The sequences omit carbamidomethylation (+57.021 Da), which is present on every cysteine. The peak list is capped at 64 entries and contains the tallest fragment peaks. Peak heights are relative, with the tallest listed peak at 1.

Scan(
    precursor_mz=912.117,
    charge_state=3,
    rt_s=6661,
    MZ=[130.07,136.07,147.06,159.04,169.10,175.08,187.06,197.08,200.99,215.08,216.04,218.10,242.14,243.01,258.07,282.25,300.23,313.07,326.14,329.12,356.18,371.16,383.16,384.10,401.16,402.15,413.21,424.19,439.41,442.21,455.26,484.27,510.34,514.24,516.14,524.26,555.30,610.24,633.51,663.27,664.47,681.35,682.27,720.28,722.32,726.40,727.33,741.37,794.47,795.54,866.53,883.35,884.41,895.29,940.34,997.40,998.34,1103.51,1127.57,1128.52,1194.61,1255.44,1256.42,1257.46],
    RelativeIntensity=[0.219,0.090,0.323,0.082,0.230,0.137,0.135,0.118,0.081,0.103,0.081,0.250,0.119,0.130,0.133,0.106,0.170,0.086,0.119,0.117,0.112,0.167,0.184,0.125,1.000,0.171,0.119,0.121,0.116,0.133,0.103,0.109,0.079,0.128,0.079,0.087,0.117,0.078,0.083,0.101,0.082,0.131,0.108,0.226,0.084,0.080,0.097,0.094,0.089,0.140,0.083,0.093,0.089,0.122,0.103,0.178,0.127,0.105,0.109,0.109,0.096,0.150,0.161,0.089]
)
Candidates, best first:
1. GAIELAWTLLTNPVEEGGYGFDPER (confident)
Mods: none | Theoretical neutral mass: 2733.3286 Da | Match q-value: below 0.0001 | Species: Mycolicibacterium smegmatis | Precursor neutral mass: 2733.329 Da
Fragment matches: 175.08 -> y1+ +R; 401.16 -> y3+ +PE; 516.14 -> y4+ +D; 663.27 -> y5+ +F; 720.28 -> y6+ +G; 883.35 -> y7+ +Y; 442.21 -> y7++; 940.34 -> y8+ +G; 997.40 -> y9+ +G; 1255.44 -> y11+ +EE; 726.40 -> y13++ +PV; 242.14 -> b3+ +GAI; 371.16 -> b4+ +E; 484.27 -> b5+ +L; 555.30 -> b6+ +A; 741.37 -> b7+ +W; 383.16 -> y3-H2O+; 633.51 -> b12-H2O++; 136.07 -> immonium Y; 159.04 -> immonium W; 402.15 -> y3+ iso1; 998.34 -> y9+ iso1

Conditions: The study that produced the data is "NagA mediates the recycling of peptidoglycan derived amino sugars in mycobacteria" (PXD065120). The sample material stems from Mycolicibacterium smegmatis. Experimental condition: material: whole cells; medium: Middlebrook 7H9; time: mid-exponential phase (OD600 0.8); genotype: nagA deletion mutant. The protease used was trypsin. What were the spectra measured on? Orbitrap Fusion. Fragments were measured at unit resolution, so match them within 0.5 m/z.